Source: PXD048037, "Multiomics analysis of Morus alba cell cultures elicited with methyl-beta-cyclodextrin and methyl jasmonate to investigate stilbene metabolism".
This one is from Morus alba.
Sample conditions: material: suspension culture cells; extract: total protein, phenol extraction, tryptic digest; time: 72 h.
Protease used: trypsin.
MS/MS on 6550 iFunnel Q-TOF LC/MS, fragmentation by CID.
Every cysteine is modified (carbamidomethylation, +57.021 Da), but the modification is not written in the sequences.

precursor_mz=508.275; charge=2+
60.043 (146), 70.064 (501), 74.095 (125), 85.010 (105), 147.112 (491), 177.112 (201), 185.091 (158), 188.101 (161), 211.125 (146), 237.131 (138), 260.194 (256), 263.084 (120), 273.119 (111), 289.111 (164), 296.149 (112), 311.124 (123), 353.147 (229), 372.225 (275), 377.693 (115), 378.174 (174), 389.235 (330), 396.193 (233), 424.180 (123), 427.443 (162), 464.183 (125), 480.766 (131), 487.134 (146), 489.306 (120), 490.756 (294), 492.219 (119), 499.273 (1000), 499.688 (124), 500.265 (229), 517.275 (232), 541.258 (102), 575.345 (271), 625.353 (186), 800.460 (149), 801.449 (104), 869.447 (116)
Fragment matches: 70.064: immonium P | 147.112: y_1 | 188.101: a_2 | 260.194: y_2 | 273.119: b_3 | 353.147: b_4-NH3 | 372.225: y_7++ | 389.235: y_3 | 424.180: b_5-NH3 | 499.273: precursor-H2O++ | 575.345: y_5 | 800.460: y_8 | 869.447: b_9
Top hit: QSGPASVEIK
How sure: very high
Other candidates: none found
Calculated monoisotopic mass: 1014.5346 Da; Bonds covered: 6 of 9; Order not fixed by the main ion series: Q1-S2, P4-A5, S6-V7